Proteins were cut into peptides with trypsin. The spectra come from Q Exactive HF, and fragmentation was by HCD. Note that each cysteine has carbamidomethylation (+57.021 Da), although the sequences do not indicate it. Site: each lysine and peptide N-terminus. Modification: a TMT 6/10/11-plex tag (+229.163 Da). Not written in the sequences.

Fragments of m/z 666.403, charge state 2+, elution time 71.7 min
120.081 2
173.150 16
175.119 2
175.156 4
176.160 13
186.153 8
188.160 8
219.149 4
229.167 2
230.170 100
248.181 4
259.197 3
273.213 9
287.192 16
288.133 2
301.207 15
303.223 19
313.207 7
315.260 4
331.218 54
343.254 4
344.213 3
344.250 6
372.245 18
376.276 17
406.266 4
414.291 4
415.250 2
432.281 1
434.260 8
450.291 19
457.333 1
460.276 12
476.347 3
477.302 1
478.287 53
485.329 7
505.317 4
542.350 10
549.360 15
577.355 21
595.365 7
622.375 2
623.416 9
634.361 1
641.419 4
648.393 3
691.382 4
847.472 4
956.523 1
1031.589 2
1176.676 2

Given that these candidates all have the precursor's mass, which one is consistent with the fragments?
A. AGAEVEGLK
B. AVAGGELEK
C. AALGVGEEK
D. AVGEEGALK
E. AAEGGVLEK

Candidate C.

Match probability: 99%
Peak identities:
  230.170 cleaved tag
  273.213 a1
  301.207 b1
  344.250 a2
  372.245 b2
  376.276 y1
  457.333 a3
  485.329 b3
  505.317 y2
  542.350 b4
  634.361 y3
  641.419 b5
  691.382 y4
  847.472 y6
  956.523 b8
  1031.589 y8